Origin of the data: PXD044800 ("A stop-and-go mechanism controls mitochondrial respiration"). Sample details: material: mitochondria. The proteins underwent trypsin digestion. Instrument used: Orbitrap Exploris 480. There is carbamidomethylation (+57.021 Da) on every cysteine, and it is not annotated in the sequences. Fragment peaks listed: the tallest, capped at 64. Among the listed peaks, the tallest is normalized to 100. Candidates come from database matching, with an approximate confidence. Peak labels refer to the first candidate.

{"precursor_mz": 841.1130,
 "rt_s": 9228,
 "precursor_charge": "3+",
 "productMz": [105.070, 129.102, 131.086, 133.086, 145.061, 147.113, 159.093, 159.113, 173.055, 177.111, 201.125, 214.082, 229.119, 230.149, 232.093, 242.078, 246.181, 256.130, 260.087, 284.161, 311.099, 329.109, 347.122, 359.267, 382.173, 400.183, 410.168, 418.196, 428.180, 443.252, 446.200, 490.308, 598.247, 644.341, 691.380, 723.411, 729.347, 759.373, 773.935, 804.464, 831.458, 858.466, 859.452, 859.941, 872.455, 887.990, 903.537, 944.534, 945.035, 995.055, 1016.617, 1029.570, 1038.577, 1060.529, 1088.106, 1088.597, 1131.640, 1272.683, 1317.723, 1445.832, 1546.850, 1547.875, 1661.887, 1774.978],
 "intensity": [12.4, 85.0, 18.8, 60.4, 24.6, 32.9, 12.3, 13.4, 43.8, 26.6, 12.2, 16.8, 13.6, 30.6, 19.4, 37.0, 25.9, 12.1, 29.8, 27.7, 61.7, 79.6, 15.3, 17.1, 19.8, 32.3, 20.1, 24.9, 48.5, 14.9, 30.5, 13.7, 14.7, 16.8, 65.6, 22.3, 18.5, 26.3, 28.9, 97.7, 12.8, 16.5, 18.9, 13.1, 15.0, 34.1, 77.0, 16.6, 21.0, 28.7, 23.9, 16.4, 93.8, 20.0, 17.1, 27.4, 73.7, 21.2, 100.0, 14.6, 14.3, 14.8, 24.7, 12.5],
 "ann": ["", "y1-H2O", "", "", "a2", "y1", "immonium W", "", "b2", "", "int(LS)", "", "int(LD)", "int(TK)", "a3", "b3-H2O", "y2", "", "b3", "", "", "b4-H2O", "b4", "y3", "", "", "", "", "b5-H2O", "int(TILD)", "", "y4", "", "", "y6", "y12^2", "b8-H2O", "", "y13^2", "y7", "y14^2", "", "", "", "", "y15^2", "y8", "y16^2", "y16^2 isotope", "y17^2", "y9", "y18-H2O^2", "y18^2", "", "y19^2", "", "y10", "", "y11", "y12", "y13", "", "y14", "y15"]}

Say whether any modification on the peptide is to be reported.
Yes. What should be reported: deamidation on N1.

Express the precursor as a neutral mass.
2520.317 Da, where the mass equals 3 times (m/z − 1.00728).

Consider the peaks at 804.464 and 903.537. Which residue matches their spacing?
Spacing 99.073 -> valine (V), residue mass 99.068.

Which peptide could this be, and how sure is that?
* N[+0.9840]GSSVSTILDTKWDIVLSNMLVK (confidence 98%)

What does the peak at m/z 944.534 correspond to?
For m/z 944.534, the assignment is y16^2: the last 16 residues (ILDTKWDIVLSNMLVK), charge 2+.

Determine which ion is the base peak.
m/z 1317.723: y11, the last 11 residues (WDIVLSNMLVK), charge 1+.